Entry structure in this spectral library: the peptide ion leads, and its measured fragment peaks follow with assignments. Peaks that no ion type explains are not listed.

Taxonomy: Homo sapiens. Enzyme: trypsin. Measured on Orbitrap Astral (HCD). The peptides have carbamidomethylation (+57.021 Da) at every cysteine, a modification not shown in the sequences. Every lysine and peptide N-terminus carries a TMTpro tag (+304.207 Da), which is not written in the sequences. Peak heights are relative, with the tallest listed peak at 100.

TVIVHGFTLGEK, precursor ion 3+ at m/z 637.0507
110.07,100[immonium H] 120.08,4[immonium F] 195.09,18[int. HG] 237.13,5[int. VH]
294.16,5[int. VHG] 305.21,7[cleaved tag] 342.15,5[int. HGF] 406.26,5[b1]
427.77,21[b5(2+)] 451.32,24[y1] 456.28,41[b6(2+)] 477.34,5[a2]
505.33,28[b2] 529.82,7[b7(2+)] 562.35,5[y2-H2O] 571.34,19[b8-H2O(2+)]
580.36,11[y2] 590.42,5[a3] 618.41,67[b3] 665.39,3[b10(2+)]
689.49,4[a4] 717.48,70[b4] 750.47,20[y4] 851.52,10[y5]
998.59,7[y6] 1055.60,6[y7] 1192.68,3[y8]
Assignment confidence: 99%